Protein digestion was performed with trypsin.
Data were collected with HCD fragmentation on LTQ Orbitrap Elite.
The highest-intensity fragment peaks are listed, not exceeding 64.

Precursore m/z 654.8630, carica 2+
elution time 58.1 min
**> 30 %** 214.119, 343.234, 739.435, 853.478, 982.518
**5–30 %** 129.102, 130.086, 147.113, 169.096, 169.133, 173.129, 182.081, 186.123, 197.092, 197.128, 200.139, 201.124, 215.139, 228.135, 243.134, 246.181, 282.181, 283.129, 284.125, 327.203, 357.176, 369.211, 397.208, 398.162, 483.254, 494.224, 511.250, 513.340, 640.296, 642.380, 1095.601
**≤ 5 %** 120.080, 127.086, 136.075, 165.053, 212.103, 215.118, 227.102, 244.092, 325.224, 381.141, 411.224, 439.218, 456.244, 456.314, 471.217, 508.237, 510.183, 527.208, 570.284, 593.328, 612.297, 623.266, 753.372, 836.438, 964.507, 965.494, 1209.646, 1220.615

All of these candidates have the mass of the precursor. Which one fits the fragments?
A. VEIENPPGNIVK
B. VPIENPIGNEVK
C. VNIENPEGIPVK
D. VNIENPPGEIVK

Option C.

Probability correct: 99%
Assigned peaks: b(2) (214.12) | y(3) (343.23) | y(7) (739.44) | y(9) (982.52) | y(8) (853.48) | y(10) (1095.60) | b(2)-NH3 (197.09) | int. NI-CO (200.14) | y(1) (147.11) | int. PEG (284.13) | b(3) (327.20) | y(5) (513.34) | int. NIE (357.18) | int. PV-CO (169.13) | int. PEGI (397.21) | int. PV (197.13) | int. NI (228.14) | a(2) (186.12) | int. IE (243.13) | y(1)-H2O (129.10) | y(2) (246.18) | y(1)-NH3 (130.09) | y(6) (642.38) | y(9)-NH3^2+ (483.25) | int. IE-CO (215.14) | b(4) (456.24) | y(11) (1209.65) | y(9)-H2O (964.51) | b(5) (570.28) | int. EN (244.09) | y(9)-NH3 (965.49) | b(4)-NH3 (439.22) | y(3)-H2O (325.22) | int. NIEN (471.22) | int. PE (227.10) | y(4) (456.31) | int. PEGIPV (593.33) | int. NP (212.10)